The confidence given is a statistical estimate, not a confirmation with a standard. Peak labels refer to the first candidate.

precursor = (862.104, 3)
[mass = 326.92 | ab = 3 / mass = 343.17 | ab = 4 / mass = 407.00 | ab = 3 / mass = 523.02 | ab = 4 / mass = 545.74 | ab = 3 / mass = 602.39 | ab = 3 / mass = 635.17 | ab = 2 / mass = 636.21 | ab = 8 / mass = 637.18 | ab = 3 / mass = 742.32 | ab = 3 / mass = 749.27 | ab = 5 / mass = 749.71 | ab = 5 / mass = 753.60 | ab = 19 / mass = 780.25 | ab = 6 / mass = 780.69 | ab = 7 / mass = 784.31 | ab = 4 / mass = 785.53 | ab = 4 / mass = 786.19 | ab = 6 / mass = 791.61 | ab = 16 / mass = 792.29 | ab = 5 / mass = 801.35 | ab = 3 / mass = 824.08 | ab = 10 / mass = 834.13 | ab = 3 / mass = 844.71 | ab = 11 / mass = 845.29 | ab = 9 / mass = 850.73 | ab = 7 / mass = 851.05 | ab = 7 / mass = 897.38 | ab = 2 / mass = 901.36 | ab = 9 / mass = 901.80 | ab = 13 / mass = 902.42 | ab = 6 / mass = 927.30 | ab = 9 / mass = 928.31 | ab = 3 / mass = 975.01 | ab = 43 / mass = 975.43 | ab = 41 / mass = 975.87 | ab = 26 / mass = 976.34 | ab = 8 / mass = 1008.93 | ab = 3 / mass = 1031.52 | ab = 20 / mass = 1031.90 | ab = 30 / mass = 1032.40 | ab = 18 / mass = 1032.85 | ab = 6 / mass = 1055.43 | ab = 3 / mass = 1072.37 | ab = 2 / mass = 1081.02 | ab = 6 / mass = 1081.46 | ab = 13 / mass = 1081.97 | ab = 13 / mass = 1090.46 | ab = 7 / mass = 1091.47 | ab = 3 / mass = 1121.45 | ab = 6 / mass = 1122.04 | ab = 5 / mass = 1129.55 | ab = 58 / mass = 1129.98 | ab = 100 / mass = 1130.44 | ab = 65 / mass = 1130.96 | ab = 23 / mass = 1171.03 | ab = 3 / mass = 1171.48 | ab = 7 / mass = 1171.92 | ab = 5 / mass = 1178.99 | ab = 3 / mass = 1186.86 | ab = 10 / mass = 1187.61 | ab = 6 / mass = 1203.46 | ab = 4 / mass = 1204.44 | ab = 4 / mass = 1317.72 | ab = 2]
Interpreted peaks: y3 = 343.17 | b6 = 636.21 | b6 13C = 637.18 | y6 = 742.32 | y19^3 = 753.60 | y13^2 = 780.69 | y20^3 = 791.61 | y21^3 = 824.08 | y14^2 = 844.71 | y15^2 = 901.80 | y8 = 927.30 | y8 13C = 928.31 | y16^2 = 975.01 | y17^2 = 1031.90 | y18^2 = 1081.46 | y9 = 1090.46 | y9 13C = 1091.47 | y19^2 = 1129.98 | b20^2 = 1171.03 | y20^2 = 1186.86
First choice: DPNPVIFLENEILYGQHFDVPK
Confidence in the match: 99%
Modified residues: none; Monoisotopic mass: 2583.3009 Da; Intensity explained: 42%; Bonds covered: 14 of 21; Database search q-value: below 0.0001; Precursor neutral mass: 2583.290 Da

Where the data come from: organism=Rhizobium cf. leguminosarum. Protein cleavage by trypsin. Which instrument and fragmentation? LTQ Orbitrap Elite and CID. Fragments were measured at unit resolution, so match them within 0.5 m/z.